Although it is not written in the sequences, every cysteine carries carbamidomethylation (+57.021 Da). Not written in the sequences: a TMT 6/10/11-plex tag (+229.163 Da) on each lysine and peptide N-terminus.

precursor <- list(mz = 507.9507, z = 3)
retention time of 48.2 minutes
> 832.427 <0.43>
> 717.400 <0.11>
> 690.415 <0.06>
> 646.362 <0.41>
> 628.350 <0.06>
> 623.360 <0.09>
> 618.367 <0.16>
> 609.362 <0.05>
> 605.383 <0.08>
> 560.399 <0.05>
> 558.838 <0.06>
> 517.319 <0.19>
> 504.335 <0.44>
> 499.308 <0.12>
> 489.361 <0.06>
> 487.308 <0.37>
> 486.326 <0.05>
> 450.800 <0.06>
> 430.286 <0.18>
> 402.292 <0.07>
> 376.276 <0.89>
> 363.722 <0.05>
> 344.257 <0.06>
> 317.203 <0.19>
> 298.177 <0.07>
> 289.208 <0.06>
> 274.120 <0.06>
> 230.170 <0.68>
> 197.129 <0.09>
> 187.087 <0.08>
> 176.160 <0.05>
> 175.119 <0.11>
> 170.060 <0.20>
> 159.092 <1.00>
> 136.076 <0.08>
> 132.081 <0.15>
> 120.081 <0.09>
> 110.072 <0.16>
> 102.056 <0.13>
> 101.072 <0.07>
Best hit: SLSEADWQK (confident, 99%)
PTMs: only the fixed ones | Molecular formula: C62[13C]8H110N14[15N]2O21 | Source protein: Methionine-R-sulfoxide reductase B2, mitochondrial (Msrb2, Q78J03) | Protein positions: 41-49 | Neutral mass: 1520.830 Da
Ion assignments: imm W at 159.092; y1 at 376.276; tag ion at 230.170; y2 at 504.335; b6 at 832.427; b4 at 646.362; y2-17 at 487.308; b1 at 317.203; b3 at 517.319; b2 at 430.286; a4 at 618.367; imm E at 102.056; b3-18 at 499.308; b5 at 717.400; a2 at 402.292; imm Q at 101.072; y3 at 690.415; b4-18 at 628.350; a1 at 289.208; y2-18 at 486.326

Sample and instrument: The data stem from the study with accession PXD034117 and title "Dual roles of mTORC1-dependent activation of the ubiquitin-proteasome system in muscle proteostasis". Derived from Mus musculus. Recorded for this sample: material: skeletal muscle. Protease for the digest: trypsin. Acquisition was done on Q Exactive HF.